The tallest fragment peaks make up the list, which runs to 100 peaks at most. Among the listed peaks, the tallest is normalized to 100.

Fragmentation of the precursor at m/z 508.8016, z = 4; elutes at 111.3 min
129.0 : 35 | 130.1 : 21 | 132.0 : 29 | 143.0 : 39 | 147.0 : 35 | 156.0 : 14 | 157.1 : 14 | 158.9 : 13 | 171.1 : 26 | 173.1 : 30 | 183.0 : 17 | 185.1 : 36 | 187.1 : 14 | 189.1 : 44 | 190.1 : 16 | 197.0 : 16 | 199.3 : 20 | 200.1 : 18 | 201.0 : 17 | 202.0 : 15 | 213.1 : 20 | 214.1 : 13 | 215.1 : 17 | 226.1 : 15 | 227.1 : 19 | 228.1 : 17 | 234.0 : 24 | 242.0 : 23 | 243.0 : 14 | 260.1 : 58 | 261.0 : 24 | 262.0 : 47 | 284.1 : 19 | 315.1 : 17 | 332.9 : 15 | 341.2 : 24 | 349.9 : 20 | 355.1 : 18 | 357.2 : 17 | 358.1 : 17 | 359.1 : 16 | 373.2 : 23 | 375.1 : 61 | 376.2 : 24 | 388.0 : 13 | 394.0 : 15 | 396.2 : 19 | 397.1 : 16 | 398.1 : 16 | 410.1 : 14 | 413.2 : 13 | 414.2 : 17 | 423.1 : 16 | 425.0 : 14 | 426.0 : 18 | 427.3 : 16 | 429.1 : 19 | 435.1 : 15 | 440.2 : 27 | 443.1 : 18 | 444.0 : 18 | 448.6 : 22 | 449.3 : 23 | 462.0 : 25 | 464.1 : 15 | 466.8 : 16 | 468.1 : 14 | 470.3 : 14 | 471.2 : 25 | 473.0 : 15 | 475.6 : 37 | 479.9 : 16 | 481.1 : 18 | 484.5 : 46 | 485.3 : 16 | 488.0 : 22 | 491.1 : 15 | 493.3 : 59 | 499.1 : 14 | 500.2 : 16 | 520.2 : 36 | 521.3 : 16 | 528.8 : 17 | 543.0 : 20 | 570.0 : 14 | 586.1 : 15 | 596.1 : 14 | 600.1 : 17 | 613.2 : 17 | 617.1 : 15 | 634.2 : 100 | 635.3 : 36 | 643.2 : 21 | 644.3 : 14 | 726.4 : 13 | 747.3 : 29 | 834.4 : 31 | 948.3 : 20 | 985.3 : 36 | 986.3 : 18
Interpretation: KKIENLTSAVNSLNFIIK [99%]
Modifications: none
Chemical formula: C92H158N24O27
Precursor mass error: +2.2 ppm
Cleavages seen: 13 of 17
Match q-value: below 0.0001
Source protein: Multimerin-1 (MMRN1, Q13201)
Position in protein: 676-693
Protein's organism: Homo sapiens
Interpreted peaks:
147.0  y1
260.1  y2
373.2  y3
520.2  y4
634.2  y5
747.3  y6
834.4  y7
499.1  b4
613.2  b5
726.4  b6
414.2  b7^2+
985.3  b9
493.3  b9^2+
543.0  b10^2+
129.0  b2^2+ or y1-H2O
521.3  y4 13C
635.3  y5 13C
986.3  b9 13C

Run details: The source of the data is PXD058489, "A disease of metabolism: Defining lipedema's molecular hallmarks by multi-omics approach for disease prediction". Organism(s): Homo sapiens. Sample conditions: run type: fraction series; material: subcutaneous adipose tissue; fraction: gel slice 1. Enzymatic digestion was performed using trypsin. For these measurements the instrument was Orbitrap Fusion Lumos. Fragment m/z values are accurate only to about 0.5.